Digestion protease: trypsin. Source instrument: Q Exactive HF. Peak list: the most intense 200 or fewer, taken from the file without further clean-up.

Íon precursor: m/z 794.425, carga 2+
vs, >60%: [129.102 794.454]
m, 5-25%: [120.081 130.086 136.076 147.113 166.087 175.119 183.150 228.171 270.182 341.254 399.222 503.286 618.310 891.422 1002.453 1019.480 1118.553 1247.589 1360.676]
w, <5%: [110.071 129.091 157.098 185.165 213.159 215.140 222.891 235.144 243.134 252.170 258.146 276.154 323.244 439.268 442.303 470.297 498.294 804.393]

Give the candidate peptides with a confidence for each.
1. VKLEVQSWDNLEK [0.99]

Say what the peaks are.
ion	m/z
y1 +K	147.113
y2 +E	276.154
y4 +NL	503.286
y5 +D	618.310
y6 +W	804.393
y7 +S	891.422
y8 +Q	1019.480
y9 +V	1118.553
y10 +E	1247.589
y11 +L	1360.676
b2 +VK	228.171
b3 +L	341.254
b4 +E	470.297
y1-H2O	129.102
y1-NH3	130.086
y2-H2O	258.146
y8-NH3	1002.453
b3-H2O	323.244
a4	442.303
internal LE-CO	215.140
internal LE	243.134

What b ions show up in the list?
b2, b3 and b4.

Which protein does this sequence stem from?
Extracellular solute-binding protein (F6W70_16280, A0AAD3ZXR0, Microbacterium maritypicum), residues 72 to 84 (other genes whose proteins hold it: 3).

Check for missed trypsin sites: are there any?
Total missed: 1 (after K2).